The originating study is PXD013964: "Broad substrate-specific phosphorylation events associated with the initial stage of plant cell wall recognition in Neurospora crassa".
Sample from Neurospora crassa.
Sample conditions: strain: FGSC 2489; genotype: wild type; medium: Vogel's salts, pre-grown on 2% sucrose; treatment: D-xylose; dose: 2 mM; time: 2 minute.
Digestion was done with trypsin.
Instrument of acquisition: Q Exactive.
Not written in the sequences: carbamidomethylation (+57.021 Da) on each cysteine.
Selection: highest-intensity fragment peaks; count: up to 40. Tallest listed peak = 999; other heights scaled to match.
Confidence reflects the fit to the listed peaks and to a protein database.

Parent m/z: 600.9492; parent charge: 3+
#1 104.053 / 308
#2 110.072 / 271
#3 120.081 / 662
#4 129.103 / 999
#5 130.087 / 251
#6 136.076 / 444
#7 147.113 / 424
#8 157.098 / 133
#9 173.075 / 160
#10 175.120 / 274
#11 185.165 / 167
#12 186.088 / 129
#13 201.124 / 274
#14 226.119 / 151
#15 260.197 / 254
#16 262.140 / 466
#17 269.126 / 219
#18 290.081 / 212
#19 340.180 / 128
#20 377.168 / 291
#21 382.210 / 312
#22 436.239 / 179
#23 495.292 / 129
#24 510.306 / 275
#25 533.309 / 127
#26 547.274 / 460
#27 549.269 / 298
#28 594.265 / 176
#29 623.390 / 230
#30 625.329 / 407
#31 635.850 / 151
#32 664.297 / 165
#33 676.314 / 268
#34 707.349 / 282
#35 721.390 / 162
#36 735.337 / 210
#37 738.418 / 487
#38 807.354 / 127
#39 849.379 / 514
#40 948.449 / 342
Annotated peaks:
- y1, 147.113
- y2, 262.140
- y3, 377.168
- y5, 547.274
- y6, 676.314
- y7, 807.354
- b6, 594.265
- b7, 707.349
- y1-H2O, 129.103
- y1-NH3, 130.087
- M immonium, 104.053
- H immonium, 110.072
Leading candidate: GNDVHALVSTMEGIDDK
Match probability: 0.99
Molecular formula: C74H121N21O29S | Monoisotopic mass: 1799.8360 Da | Matched intensity: 38% | Backbone bonds with an ion: 8 of 16 | Source protein: Fatty acid synthase subunit beta (cel-2, V5IMJ4) | Species: Neurospora crassa | Order taken from the database: G1-A6, V8-T10, G13-I14